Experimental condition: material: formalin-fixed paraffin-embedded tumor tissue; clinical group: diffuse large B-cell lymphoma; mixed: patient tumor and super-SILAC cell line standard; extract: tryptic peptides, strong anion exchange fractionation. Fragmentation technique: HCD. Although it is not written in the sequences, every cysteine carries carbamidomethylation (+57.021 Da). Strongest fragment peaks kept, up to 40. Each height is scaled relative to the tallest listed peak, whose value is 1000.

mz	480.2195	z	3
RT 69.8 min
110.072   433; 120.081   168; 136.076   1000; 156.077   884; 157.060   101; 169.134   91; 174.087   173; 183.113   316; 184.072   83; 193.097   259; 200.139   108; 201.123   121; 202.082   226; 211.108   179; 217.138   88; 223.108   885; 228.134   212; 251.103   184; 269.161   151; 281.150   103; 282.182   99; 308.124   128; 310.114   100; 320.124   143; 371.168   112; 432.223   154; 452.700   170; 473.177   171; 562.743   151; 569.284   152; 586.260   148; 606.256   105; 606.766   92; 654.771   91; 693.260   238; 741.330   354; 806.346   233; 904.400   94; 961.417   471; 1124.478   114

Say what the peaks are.
  156.077 y(1)
  269.161 y(2)
  432.223 y(3)
  569.284 y(4)
  741.330 y(6)
  371.168 y(6)^2
  904.400 y(7)
  452.700 y(7)^2
  961.417 y(8)
  1124.478 y(9)
  562.743 y(9)^2
  606.256 y(10)^2
  228.134 b(2)
  654.771 y(11)-NH3^2
  211.108 b(2)-NH3
  200.139 a(2)
  174.087 int NS-CO
  184.072 int NS-H2O
  202.082 int NS
  223.108 int SY-CO
  251.103 int SY
  308.124 int SYG
  310.114 int GDH
  473.177 int YGDH
  110.072 imm(H)
  136.076 imm(Y)

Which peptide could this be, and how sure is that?
#1 INSYGYGDHYIH [0.99]

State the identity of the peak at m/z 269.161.
The m/z 269.161 peak is y(2), meaning the last 2 residues (IH), charge 1+.

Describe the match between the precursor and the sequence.
Since the calculated m/z is 480.2177, the error works out to +3.7 ppm.